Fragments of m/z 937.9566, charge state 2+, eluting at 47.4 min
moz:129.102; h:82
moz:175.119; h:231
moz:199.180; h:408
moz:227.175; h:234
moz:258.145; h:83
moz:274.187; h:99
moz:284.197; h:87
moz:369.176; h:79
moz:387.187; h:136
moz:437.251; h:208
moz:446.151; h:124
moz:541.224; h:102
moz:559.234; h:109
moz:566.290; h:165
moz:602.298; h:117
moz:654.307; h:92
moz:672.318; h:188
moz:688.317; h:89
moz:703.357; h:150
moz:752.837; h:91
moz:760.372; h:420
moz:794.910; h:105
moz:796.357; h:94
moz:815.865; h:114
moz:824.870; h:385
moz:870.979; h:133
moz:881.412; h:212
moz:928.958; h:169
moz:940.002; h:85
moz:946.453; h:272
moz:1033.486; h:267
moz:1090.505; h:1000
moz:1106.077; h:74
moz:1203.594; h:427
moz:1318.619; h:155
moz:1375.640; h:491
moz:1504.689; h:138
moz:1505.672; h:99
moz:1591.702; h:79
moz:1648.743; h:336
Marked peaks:
y1	175.12
a2	199.18
b2	227.18
internal LGS	258.15
y2	274.19
b3	284.20
internal LGSE	387.19
y3	437.25
y4	566.29
y10++	602.30
b7-H2O	654.31
b7	672.32
y12++	688.32
y5	703.36
y13++	752.84
y6	760.37
y14++	796.36
y15-H2O++	815.87
y15++	824.87
y16++	881.41
prec-H2O++	928.96
y7	946.45
y8	1033.49
y9	1090.51
y10	1203.59
y11	1318.62
y12	1375.64
y13	1504.69
y14	1591.70
y15	1648.74
Candidate peptides: {"LLGSEGDIGSWGHEYVR": "99%"}
Chemical formula: C83H123N23O27
Intensity explained: 88%
Bonds covered: 16 of 16
Order taken from the database: none

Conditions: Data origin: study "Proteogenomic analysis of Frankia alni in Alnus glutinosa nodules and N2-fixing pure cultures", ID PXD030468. The digesting enzyme was trypsin. Instrument of acquisition: Q Exactive HF.